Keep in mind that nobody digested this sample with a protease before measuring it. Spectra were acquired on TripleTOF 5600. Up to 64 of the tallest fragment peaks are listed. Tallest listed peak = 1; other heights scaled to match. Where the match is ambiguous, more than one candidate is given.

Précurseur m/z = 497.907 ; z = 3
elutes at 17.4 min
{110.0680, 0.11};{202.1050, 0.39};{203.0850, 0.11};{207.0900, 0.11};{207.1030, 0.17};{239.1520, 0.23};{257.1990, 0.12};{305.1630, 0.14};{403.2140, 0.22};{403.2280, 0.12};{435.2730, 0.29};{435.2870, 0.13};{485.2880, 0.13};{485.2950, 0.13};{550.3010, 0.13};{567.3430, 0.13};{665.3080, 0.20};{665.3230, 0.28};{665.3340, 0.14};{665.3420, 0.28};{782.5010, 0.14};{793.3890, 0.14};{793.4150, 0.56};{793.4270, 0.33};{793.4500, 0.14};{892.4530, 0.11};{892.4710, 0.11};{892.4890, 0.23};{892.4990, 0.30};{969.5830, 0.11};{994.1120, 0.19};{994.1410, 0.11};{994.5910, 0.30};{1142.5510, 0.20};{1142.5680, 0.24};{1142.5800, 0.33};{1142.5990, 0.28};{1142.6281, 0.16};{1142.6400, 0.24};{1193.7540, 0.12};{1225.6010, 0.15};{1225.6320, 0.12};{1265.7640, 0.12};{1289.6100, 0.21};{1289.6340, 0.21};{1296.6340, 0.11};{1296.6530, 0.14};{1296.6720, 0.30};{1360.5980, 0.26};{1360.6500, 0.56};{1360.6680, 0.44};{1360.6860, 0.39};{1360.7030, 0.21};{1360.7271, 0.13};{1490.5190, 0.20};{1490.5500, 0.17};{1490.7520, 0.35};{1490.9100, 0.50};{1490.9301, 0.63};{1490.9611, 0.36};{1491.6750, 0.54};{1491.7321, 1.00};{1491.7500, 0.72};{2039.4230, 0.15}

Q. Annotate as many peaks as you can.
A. {"435.27": "y3", "550.30": "y4", "665.32": "y5", "793.42": "y6", "892.49": "y7", "1142.58": "y9", "1289.61": "y10", "1360.65": "y11", "203.09": "b2", "305.16": "y2-NH3", "1225.63": "y10-CH4SO", "1296.65": "y11-CH4SO", "1491.68": "parent"}

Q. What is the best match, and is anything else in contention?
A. MAM[Oxidation]SYVKDDIFR
Chance of being right: 0.95